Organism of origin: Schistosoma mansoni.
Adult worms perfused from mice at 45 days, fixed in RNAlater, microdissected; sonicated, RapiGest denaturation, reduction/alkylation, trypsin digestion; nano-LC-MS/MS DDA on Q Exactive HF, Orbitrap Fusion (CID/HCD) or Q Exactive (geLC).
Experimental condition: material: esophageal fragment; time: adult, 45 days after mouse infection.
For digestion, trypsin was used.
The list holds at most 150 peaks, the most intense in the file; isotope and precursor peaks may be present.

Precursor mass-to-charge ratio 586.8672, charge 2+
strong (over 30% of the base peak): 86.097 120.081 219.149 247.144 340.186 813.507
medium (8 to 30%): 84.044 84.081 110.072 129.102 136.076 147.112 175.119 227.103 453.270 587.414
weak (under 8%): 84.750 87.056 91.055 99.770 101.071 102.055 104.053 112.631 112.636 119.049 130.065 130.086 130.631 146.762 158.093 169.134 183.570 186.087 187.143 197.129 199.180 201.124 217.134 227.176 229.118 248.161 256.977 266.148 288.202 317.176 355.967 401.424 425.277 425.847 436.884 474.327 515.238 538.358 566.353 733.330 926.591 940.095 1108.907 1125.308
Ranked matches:
1. VFIPELLLTK 98%
Calculated mass: 1171.7216 Da; Mass error: -1.5 ppm; Bonds covered: 5 of 9; Measured neutral mass: 1171.720 Da
Identified fragments:
y1: 147.112
y2: 248.161
y4: 474.327
y7: 813.507
y8: 926.591
b2: 247.144
y1-H2O: 129.102
y1-NH3: 130.086
a2: 219.149
internal LL-CO: 199.180
internal PE: 227.103
internal LL: 227.176
internal IPE: 340.186
internal IPEL: 453.270
internal PELLL: 566.353
E-H2O immonium: 84.044
K-NH3 immonium: 84.081
L/I immonium: 86.097
E immonium: 102.055
F immonium: 120.081